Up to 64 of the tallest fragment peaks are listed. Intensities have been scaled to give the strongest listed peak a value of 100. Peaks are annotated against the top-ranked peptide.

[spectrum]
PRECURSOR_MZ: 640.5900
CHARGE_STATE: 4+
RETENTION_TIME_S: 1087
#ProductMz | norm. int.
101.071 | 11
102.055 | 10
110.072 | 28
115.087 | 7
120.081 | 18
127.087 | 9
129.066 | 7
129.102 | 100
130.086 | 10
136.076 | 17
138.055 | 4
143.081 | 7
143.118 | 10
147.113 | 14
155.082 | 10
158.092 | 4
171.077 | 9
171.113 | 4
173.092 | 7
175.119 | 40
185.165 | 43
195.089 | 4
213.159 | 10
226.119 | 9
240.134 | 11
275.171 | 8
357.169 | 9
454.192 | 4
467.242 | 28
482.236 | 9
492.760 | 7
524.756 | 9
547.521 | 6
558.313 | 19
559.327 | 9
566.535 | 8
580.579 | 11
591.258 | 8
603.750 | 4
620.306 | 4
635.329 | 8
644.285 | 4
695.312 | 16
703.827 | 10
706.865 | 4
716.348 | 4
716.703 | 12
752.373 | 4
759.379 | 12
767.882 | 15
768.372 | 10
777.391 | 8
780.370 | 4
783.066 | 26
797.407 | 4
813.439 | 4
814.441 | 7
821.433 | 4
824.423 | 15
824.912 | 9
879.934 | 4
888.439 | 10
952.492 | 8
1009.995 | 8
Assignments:
  175.119 y1 +R
  467.242 y8²⁺
  524.756 y9²⁺ +D
  703.827 y12²⁺ +QTE
  767.882 y13²⁺ +K
  824.423 y14²⁺ +I
  888.439 y15²⁺ +Q
  952.492 y16²⁺ +K
  635.329 y16³⁺
  1009.995 y17²⁺ +D
  759.379 y19³⁺ +EK
  783.066 y20³⁺ +A
  213.159 b2 +VI
  158.092 y1-NH3
  695.312 y12-NH3²⁺
  879.934 y15-NH3²⁺
  185.165 a2
  101.071 immonium Q
  102.055 immonium E
Candidate sequences:
* VIAEKDKQIKQTEDSLASERDR (99%)
Mods: none
Precursor mass error: +0.3 ppm
Share of listed intensity explained: 38%
Protein's organism: Homo sapiens
Precursor neutral mass: 2558.331 Da
Residues the ladder does not order: V1-I2, E4-K5, Q11-E13, S15-D21

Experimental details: The sample was sourced from Homo sapiens. The sample: material: fibroblast cells; treatment: interleukin 1-beta; extract: nuclear protein fraction; method: data-dependent LC-MS/MS, Q Exactive, label-free. Digestion enzyme: trypsin. Frag. method: HCD.